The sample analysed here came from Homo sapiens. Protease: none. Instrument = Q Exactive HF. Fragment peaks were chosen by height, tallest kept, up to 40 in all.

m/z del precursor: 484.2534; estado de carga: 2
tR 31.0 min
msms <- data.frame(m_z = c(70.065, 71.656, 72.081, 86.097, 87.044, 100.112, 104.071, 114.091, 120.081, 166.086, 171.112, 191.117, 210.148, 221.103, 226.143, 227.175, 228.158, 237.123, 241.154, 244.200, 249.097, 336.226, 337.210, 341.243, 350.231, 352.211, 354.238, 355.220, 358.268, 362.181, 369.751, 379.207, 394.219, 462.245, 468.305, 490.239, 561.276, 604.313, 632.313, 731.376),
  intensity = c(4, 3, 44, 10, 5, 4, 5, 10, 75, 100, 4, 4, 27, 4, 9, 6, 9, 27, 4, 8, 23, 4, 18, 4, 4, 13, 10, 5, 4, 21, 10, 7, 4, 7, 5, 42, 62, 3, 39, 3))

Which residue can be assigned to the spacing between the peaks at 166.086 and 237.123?
The two peaks differ by 71.037; this matches alanine (A), residue mass 71.037.

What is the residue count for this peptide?
Its length is 9 residues.

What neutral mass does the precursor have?
The value is 966.492 Da, the product of (m/z − 1.00728) and 2.

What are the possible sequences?
[Gln->pyro-Glu]-QHLQAAVAF, probability 0.99

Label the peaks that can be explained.
166.086 -> y1, 237.123 -> y2, 249.097 -> b2, 362.181 -> b3, 490.239 -> b4, 561.276 -> b5, 632.313 -> b6, 731.376 -> b7, 221.103 -> a2, 462.245 -> a4, 171.112 -> internal AV, 379.207 -> internal HLQ, 72.081 -> imm V, 86.097 -> imm L/I, 120.081 -> imm F

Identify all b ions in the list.
b2, b3, b4, b5, b6 and b7.

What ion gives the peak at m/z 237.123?
The signal at m/z 237.123 is annotated y2: the last 2 residues (AF), charge 1+.

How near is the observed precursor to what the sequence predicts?
Theoretical m/z = 484.2534, thus error = -0.1 ppm.

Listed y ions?
y1 and y2.